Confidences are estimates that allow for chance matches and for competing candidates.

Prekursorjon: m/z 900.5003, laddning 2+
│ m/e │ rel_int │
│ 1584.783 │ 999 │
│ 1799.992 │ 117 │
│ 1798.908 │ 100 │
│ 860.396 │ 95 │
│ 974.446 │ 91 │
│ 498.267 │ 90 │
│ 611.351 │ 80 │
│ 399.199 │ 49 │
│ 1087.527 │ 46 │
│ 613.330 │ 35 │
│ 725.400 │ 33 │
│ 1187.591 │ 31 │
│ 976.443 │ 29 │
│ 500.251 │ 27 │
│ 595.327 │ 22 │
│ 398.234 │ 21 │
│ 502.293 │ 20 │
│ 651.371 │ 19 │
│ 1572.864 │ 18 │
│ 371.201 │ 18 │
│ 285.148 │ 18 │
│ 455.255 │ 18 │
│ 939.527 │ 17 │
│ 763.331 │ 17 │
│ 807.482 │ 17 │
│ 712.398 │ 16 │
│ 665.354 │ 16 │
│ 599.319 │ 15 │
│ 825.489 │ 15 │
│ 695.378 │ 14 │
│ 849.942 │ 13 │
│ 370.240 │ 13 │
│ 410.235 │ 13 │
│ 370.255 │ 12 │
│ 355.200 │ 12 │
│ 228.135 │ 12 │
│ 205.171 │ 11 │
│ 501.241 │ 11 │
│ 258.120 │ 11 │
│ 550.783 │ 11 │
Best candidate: [+57.0215]-IGGIGPVTGAAAIYGQAVK, probability 0.40
Explained peaks: y5 502.293; y6 665.354; y17 1572.864; b2 228.135; b3 285.148; b4 398.234; b5 455.255; b7 651.371; a4 370.240; precursor 1799.992

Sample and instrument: Digestion of the proteins employed trypsin.